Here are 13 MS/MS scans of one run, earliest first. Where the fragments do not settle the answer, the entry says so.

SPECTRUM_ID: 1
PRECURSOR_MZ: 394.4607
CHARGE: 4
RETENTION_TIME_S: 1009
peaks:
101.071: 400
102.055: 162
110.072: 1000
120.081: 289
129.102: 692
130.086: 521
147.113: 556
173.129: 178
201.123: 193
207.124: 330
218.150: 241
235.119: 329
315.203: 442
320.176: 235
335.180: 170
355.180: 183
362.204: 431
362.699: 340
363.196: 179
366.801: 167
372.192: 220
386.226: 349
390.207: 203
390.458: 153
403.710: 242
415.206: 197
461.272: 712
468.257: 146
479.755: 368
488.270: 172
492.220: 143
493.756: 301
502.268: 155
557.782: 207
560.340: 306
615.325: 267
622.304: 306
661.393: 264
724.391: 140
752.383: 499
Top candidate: QSRLFHPHQEPAK, probability 99%
PTMs: none
Bond coverage: 7 of 12
Protein's organism: Mus musculus
Order not fixed by the main ion series: Q1-R3, L4-H6, Q9-E10
Marked peaks:
- 101.071: a1+
- 102.055: imm E
- 110.072: imm H
- 120.081: imm F
- 129.102: y1-H2O+
- 130.086: y1-NH3+
- 147.113: y1+
- 201.123: y2-NH3+
- 207.124: int. HP-CO
- 218.150: y2+
- 235.119: int. HP
- 315.203: y3+
- 335.180: b8+++
- 355.180: y6++
- 372.192: b3+
- 390.207: precursor-NH3++++
- 390.458: precursor-NH3++++ iso1
- 403.710: y7++
- 468.257: b4-NH3+
- 492.220: int. PHQE
- 493.756: b8-NH3++
- 502.268: b8++
- 557.782: b9-NH3++
- 615.325: b5-NH3+
- 622.304: b10-NH3++
- 752.383: b6-NH3+
Probable second peptide in the scan: GATVVTGGK (2+, m/z 395.23): y4+ 362.204, y5+ 461.272, y6+ 560.340, y7+ 661.393

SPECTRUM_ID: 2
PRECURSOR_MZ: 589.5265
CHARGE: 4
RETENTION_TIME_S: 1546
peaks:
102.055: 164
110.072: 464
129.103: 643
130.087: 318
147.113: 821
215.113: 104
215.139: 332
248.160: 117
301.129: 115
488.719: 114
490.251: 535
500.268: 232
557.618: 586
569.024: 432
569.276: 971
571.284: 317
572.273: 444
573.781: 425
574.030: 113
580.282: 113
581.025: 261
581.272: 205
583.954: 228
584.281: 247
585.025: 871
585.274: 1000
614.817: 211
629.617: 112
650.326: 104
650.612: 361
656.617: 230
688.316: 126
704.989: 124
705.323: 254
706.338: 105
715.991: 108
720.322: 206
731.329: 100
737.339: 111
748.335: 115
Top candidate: ELERHM[Oxidation]EDYHPDRQDIQK, probability 90%
PTMs: oxidation on M6
Bond coverage: 5 of 17
Protein's organism: Mus musculus
Order not fixed by the main ion series: E1-L2, E3-D8, Y9-H10, P11-D15, I16-Q17
Marked peaks:
- 102.055: a1+
- 110.072: imm H
- 129.103: y1-H2O+
- 130.087: y1-NH3+
- 147.113: y1+
- 215.139: a2+
- 500.268: y8++
- 585.025: precursor-H2O++++
- 585.274: precursor-NH3++++
- 650.326: y10++
- 656.617: b15+++
- 704.989: y16+++
- 705.323: y16+++ iso1

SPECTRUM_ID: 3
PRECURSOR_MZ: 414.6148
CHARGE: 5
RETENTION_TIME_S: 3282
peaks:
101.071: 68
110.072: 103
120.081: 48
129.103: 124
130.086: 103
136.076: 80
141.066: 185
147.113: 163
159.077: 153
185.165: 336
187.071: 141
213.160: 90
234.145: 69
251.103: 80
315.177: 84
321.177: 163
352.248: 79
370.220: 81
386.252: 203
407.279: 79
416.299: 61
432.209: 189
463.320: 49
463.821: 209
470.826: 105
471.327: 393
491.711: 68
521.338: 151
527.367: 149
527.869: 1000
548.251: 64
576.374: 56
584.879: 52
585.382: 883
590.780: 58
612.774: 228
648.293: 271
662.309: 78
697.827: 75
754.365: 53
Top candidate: LVDYDSARHHLEALQSSK, probability 90%
PTMs: none
Bond coverage: 5 of 17
Order not fixed by the main ion series: L1-V2, D3-A13, L14-Q15
Marked peaks:
- 101.071: imm Q
- 110.072: imm H
- 129.103: y1-H2O+
- 130.086: y1-NH3+
- 136.076: imm Y
- 147.113: y1+
- 185.165: a2+
- 213.160: b2+
- 234.145: y2+
- 315.177: int. SAR
- 321.177: y3+
- 432.209: y4-NH3+
- 754.365: b13++

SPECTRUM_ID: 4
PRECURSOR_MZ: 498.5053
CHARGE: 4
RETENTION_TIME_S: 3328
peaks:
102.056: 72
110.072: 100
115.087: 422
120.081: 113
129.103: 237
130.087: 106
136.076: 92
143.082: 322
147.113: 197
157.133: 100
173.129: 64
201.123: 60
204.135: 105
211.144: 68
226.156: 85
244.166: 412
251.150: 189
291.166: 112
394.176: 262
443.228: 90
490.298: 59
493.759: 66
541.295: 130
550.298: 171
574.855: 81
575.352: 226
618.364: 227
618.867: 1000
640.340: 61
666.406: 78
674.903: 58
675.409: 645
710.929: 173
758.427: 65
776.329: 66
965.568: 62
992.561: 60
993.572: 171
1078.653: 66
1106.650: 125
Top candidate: LHEYSRVITVDGNICSGK, probability 90%
PTMs: none
Bond coverage: 7 of 17
Protein's organism: Mus musculus
Order not fixed by the main ion series: L1-H2, E3-V7, I8-T9, V10-I14
Marked peaks:
- 102.056: imm E
- 110.072: imm H
- 129.103: y1-H2O+
- 130.087: y1-NH3+
- 136.076: imm Y
- 147.113: y1+
- 204.135: y2+
- 251.150: b2+
- 291.166: y3+
- 394.176: y4+
- 443.228: b7++
- 541.295: b9-H2O++
- 550.298: b9++
- 776.329: y8-NH3+

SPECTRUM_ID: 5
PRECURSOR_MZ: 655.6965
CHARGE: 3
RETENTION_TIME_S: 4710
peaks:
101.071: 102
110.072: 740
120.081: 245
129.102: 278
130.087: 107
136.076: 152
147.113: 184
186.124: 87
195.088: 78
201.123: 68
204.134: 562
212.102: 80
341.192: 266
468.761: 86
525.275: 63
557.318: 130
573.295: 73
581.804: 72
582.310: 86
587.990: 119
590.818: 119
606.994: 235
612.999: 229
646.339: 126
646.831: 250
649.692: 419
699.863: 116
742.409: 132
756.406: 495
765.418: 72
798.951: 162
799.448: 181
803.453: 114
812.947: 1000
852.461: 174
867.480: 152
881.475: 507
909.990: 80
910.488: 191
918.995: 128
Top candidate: GAPERILDRCSSILLHGK, probability 90%
PTMs: none
Bond coverage: 6 of 17
Protein's organism: Mus musculus
Order not fixed by the main ion series: G1-D8, R9-I13
Marked peaks:
- 101.071: a2+
- 110.072: imm H
- 129.102: y1-H2O+
- 130.087: y1-NH3+
- 147.113: y1+
- 186.124: y2-H2O+
- 195.088: int. HG
- 201.123: int. SI
- 204.134: y2+
- 341.192: y3+
- 557.318: y10++
- 649.692: precursor-H2O+++
- 699.863: b13++
- 756.406: b14++
- 812.947: b15++
- 852.461: b8+
- 881.475: b16++
- 909.990: b17++
- 910.488: y16-NH3++

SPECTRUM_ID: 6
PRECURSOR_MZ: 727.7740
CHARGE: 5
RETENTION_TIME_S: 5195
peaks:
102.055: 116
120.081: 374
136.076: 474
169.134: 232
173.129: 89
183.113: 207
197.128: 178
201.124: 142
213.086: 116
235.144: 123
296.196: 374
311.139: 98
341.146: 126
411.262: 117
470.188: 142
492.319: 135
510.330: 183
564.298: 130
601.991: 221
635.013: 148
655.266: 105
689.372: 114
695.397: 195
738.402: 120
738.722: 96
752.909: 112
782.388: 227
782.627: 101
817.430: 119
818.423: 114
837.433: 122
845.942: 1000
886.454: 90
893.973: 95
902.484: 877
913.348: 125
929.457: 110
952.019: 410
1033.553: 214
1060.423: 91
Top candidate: VTLPVPDQEGQEEFYVLGEDARAQPQNLARHK, probability 90%
PTMs: none
Bond coverage: 10 of 31
Protein's organism: Mus musculus
Order not fixed by the main ion series: V1-T2, L3-P4, P6-F14, A21-K32
Marked peaks:
- 102.055: imm E
- 120.081: imm F
- 136.076: imm Y
- 169.134: int. PV-CO
- 173.129: a2+
- 183.113: b2-H2O+
- 197.128: int. PV
- 201.124: b2+
- 213.086: int. PD
- 296.196: b3-H2O+
- 311.139: int. FY
- 341.146: int. PDQ
- 411.262: b4+
- 470.188: int. PDQE
- 492.319: b5-H2O+
- 510.330: b5+
- 564.298: y15+++
- 601.991: y16+++
- 635.013: y17+++
- 655.266: int. PDQEGQ
- 689.372: y18+++
- 695.397: y12++
- 752.909: y13++
- 817.430: y14++
- 837.433: y15-NH3++
- 845.942: y15++
- 893.973: y16-NH3++
- 902.484: y16++
- 952.019: y17++
- 1033.553: y18++

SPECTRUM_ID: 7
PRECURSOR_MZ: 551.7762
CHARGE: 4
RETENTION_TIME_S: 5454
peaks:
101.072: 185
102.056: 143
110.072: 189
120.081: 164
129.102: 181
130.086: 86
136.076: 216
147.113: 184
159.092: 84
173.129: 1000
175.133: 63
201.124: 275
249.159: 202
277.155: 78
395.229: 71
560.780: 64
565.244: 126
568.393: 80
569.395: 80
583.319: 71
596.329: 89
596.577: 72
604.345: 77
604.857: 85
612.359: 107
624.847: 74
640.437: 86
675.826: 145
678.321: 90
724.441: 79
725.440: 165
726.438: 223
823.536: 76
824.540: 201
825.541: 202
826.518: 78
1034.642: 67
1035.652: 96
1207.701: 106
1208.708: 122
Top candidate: QRFQQLVHQMTELCWEK, probability 90%
PTMs: none
Bond coverage: 4 of 16
Protein's organism: Mus musculus
Order not fixed by the main ion series: Q1-Q9, M10-E12, C14-E16
Marked peaks:
- 101.072: a1+
- 102.056: imm E
- 110.072: imm H
- 120.081: imm F
- 129.102: y1-H2O+
- 130.086: y1-NH3+
- 147.113: y1+
- 159.092: imm W
- 565.244: y4+
- 583.319: b9++
- 678.321: y5+

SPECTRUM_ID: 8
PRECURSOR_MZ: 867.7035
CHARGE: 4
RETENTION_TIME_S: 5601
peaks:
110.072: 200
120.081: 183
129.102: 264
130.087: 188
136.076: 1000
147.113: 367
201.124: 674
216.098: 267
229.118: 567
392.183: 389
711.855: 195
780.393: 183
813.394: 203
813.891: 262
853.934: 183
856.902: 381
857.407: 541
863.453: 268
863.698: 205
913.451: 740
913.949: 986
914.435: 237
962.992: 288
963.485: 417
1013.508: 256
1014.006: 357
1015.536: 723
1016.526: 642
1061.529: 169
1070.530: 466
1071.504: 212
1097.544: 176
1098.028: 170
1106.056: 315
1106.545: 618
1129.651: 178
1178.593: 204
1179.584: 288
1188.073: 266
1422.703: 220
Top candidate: LSGLRFVLQDGAHHMVDSNEISFIRAGEGALK, probability 60%
Marked peaks:
- 110.072: imm H
- 120.081: imm F
- 129.102: y1-H2O+
- 130.087: y1-NH3+
- 147.113: y1+
- 201.124: b2+
- 780.393: y22+++
- 853.934: y16++
- 863.453: precursor-NH3++++
- 863.698: precursor-NH3++++ iso1
- 1097.544: y20-NH3++
- 1106.056: y20++
- 1129.651: b10+

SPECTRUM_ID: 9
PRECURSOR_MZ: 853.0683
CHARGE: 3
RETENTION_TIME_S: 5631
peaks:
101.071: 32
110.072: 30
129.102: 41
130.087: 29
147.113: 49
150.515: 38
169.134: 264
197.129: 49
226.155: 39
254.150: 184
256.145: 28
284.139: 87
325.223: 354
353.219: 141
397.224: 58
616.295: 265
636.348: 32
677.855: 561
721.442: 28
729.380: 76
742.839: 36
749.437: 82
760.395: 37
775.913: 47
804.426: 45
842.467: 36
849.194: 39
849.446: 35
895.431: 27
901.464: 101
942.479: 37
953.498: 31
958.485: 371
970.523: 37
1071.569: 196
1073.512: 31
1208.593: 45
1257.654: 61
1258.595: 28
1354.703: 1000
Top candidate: KPDRDDWESGLNAMECALHLEK, probability 60%
Marked peaks:
- 110.072: imm H
- 129.102: y1-H2O+
- 130.087: y1-NH3+
- 147.113: y1+
- 226.155: b2+
- 742.839: b13++
- 942.479: y8+
- 1073.512: y9+
- 1258.595: y11+
Probable second peptide in the scan: VGPVPWLGPQTDEAIK (2+, m/z 853.96): b3+ 254.150, b4+ 353.219, b6+ 636.348, b7+ 749.437, y8+ 901.464, y9+ 958.485, y10+ 1071.569, y11+ 1257.654, y12+ 1354.703

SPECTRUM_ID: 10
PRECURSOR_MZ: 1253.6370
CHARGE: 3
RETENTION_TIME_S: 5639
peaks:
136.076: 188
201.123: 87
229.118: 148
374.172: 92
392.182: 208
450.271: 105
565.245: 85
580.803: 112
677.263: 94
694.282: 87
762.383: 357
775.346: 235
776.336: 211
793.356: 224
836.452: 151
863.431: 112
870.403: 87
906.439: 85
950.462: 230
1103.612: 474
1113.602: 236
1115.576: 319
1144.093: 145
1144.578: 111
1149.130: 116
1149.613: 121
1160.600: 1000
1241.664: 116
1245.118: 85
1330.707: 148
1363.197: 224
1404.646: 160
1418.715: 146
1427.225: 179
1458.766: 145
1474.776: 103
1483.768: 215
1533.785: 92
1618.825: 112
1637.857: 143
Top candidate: EVYMGNVIQGGEGQAPTRQATLGAGLPISTPCTTVNK, probability 90%
PTMs: none
Bond coverage: 16 of 36
Protein's organism: Mus musculus
Order not fixed by the main ion series: E1-V2, G5-N6, G10-E12, G13-Q14, P16-L22, G23-A24, G25-L26, P27-I28, P31-K37
Marked peaks:
- 136.076: imm Y
- 201.123: a2+
- 229.118: b2+
- 374.172: b3-H2O+
- 392.182: b3+
- 580.803: y11++
- 677.263: b6-NH3+
- 694.282: b6+
- 762.383: y7+
- 775.346: b7-H2O+
- 776.336: b7-NH3+
- 793.356: b7+
- 863.431: y8+
- 906.439: b8+
- 950.462: y9+
- 1113.602: y22++
- 1149.130: y23++
- 1160.600: y11+
- 1241.664: y25++
- 1330.707: y13+
- 1363.197: y28++
- 1418.715: y29-NH3++
- 1427.225: y29++
- 1458.766: y15+
- 1474.776: y30-H2O++
- 1483.768: y30++
- 1618.825: y33++
Probable second peptide in the scan: YGGPPPDSVYSGVQPGIGTEVFVGK (2+, m/z 1254.13): y4+ 450.271, y8+ 836.452, b9+ 870.403, y11+ 1103.612, b14+ 1404.646, y16+ 1637.857

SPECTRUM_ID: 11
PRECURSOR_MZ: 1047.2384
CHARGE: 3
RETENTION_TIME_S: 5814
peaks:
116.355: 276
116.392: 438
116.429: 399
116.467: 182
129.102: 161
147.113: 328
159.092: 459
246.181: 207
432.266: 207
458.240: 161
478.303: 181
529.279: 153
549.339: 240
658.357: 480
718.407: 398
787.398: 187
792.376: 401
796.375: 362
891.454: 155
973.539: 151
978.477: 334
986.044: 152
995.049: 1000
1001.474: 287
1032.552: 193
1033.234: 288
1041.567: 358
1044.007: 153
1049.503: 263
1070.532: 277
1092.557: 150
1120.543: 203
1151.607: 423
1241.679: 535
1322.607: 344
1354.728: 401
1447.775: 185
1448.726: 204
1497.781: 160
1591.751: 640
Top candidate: GLTPARAAEILARDGPNALTPPPTTPEWVK, probability 60%
Marked peaks:
- 129.102: y1-H2O+
- 147.113: y1+
- 159.092: imm W
- 246.181: y2+
- 432.266: y3+
- 658.357: y5+
- 718.407: b14++
- 986.044: b20-H2O++
- 995.049: b20++
- 1041.567: precursor-NH3+++
- 1151.607: y10+
- 1241.679: b25++
- 1354.728: b27++
- 1447.775: b28++

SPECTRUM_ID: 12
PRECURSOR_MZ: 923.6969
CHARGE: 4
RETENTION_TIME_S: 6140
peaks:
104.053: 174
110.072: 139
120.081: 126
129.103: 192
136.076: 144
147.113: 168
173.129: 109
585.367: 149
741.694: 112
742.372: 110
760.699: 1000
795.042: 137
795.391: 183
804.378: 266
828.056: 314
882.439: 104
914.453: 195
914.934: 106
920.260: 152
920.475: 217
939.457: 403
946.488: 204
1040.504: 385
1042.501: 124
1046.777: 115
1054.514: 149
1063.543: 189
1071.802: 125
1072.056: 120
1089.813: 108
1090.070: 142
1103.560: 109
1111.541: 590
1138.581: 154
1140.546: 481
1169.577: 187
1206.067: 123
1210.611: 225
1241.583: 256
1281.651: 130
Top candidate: ADRAGVLAGHDNRVSCLGVTDDGMAVATGSWDSFLK, probability 90%
PTMs: none
Bond coverage: 11 of 35
Protein's organism: Mus musculus
Order not fixed by the main ion series: A1-V19, T20-D21, S30-L35
Marked peaks:
- 104.053: imm M
- 110.072: imm H
- 120.081: imm F
- 129.103: y1-H2O+
- 147.113: y1+
- 741.694: b22+++
- 760.699: b23+++
- 804.378: b24+++
- 828.056: b25+++
- 882.439: y7+
- 939.457: y8+
- 946.488: b19++
- 1040.504: y9+
- 1054.514: b21++
- 1111.541: y10+
- 1140.546: b23++
- 1206.067: b24++
- 1210.611: y11+
- 1241.583: b25++
- 1281.651: y12+

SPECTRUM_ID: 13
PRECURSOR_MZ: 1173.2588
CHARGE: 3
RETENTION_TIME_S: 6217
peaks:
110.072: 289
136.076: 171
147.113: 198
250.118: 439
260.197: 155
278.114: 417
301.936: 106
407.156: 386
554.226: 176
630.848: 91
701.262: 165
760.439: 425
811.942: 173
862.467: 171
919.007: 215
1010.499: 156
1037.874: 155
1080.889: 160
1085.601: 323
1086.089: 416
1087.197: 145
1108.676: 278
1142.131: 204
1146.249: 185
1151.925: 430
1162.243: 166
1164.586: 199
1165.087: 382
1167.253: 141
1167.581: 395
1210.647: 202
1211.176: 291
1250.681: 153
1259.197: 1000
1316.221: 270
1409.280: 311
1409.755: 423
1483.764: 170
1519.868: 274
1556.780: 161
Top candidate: NYEFM[Oxidation]WNPHLGYILTCPSNLGTGLRAGVHIK, probability 99%
PTMs: oxidation on M5
Bond coverage: 16 of 30
Protein's organism: Mus musculus
Order not fixed by the main ion series: N1-Y2, G11-I13, P17-L20, G21-H29
Marked peaks:
- 110.072: imm H
- 136.076: imm Y
- 147.113: y1+
- 250.118: a2+
- 260.197: y2+
- 278.114: b2+
- 407.156: b3+
- 554.226: b4+
- 701.262: b5+
- 760.439: y15++
- 811.942: y16++
- 862.467: y17++
- 919.007: y18++
- 1037.874: y28+++
- 1080.889: y29+++
- 1085.601: y21++
- 1108.676: y11+
- 1142.131: y22++
- 1151.925: precursor-CH4SO+++
- 1167.253: precursor-H2O+++
- 1167.581: precursor-NH3+++
- 1210.647: y23++
- 1250.681: y24-NH3++
- 1259.197: y24++
- 1316.221: y25++
- 1519.868: y15+

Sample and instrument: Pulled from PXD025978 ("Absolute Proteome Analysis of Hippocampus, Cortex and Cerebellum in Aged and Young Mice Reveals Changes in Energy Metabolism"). The specimen is from Mus musculus. Proteolysis: trypsin. Fragment spectra were generated by HCD and measured on Q Exactive HF.